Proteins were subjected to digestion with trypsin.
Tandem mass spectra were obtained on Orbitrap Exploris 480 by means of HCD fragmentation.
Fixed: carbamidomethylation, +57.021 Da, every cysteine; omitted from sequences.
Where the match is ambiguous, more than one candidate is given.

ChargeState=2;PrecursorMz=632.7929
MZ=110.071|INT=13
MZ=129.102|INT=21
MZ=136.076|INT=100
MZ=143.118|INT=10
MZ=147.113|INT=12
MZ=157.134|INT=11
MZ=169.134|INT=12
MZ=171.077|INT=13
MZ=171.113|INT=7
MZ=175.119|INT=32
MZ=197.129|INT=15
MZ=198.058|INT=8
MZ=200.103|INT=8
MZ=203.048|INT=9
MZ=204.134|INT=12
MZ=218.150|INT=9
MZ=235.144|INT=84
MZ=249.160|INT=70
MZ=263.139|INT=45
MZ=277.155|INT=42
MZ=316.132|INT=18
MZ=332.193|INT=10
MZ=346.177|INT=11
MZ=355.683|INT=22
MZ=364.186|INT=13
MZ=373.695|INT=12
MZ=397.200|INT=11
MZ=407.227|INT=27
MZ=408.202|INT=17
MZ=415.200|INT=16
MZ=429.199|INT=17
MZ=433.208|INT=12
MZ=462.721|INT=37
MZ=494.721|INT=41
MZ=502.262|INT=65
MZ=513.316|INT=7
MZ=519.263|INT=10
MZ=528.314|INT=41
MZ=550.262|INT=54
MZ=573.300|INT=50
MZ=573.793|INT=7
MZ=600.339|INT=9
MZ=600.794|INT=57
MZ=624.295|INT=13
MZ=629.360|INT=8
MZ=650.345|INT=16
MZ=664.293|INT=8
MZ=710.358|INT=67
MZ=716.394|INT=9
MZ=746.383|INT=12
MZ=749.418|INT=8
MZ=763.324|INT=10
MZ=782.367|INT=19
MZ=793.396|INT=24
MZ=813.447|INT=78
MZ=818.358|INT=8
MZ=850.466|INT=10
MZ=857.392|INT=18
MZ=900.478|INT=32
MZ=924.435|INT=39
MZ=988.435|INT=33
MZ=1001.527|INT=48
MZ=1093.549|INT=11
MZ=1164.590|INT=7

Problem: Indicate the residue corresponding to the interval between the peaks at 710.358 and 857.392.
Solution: Between the peaks lies a gap of 147.034, matching methionine (M) with oxidation, for which the residue mass is 147.035.

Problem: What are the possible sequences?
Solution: YIMM[Oxidation]HAPTER
Confidence: 0.99

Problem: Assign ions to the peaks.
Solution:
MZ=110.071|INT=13 H immonium
MZ=129.102|INT=21 ?
MZ=136.076|INT=100 Y immonium
MZ=143.118|INT=10 ?
MZ=147.113|INT=12 ?
MZ=157.134|INT=11 ?
MZ=169.134|INT=12 ?
MZ=171.077|INT=13 ?
MZ=171.113|INT=7 ?
MZ=175.119|INT=32 y1+
MZ=197.129|INT=15 ?
MZ=198.058|INT=8 ?
MZ=200.103|INT=8 ?
MZ=203.048|INT=9 ?
MZ=204.134|INT=12 ?
MZ=218.150|INT=9 ?
MZ=235.144|INT=84 ?
MZ=249.160|INT=70 a2+
MZ=263.139|INT=45 ?
MZ=277.155|INT=42 b2+
MZ=316.132|INT=18 ?
MZ=332.193|INT=10 ?
MZ=346.177|INT=11 ?
MZ=355.683|INT=22 y6++
MZ=364.186|INT=13 ?
MZ=373.695|INT=12 ?
MZ=397.200|INT=11 y7-CH4SO++
MZ=407.227|INT=27 ?
MZ=408.202|INT=17 ?
MZ=415.200|INT=16 ?
MZ=429.199|INT=17 y7++
MZ=433.208|INT=12 ?
MZ=462.721|INT=37 y8-CH4SO++
MZ=494.721|INT=41 y8++
MZ=502.262|INT=65 y4+
MZ=513.316|INT=7 ?
MZ=519.263|INT=10 ?
MZ=528.314|INT=41 ?
MZ=550.262|INT=54 ?
MZ=573.300|INT=50 y5+
MZ=573.793|INT=7 ?
MZ=600.339|INT=9 ?
MZ=600.794|INT=57 parent-CH4SO++
MZ=624.295|INT=13 ?
MZ=629.360|INT=8 ?
MZ=650.345|INT=16 ?
MZ=664.293|INT=8 ?
MZ=710.358|INT=67 y6+
MZ=716.394|INT=9 ?
MZ=746.383|INT=12 ?
MZ=749.418|INT=8 ?
MZ=763.324|INT=10 b6+
MZ=782.367|INT=19 ?
MZ=793.396|INT=24 y7-CH4SO+
MZ=813.447|INT=78 ?
MZ=818.358|INT=8 ?
MZ=850.466|INT=10 ?
MZ=857.392|INT=18 y7+
MZ=900.478|INT=32 ?
MZ=924.435|INT=39 y8-CH4SO+
MZ=988.435|INT=33 y8+
MZ=1001.527|INT=48 ?
MZ=1093.549|INT=11 ?
MZ=1164.590|INT=7 ?
Probably co-isolated: VYTSPSTPVQGK/2 at m/z 632.33, with y1+ 147.113, y2+ 204.134, b2+ 263.139, y3+ 332.193, b3+ 364.186, y5+ 528.314, y6+ 629.360, y7+ 716.394, y8+ 813.447, y9+ 900.478, y10+ 1001.527, y11+ 1164.590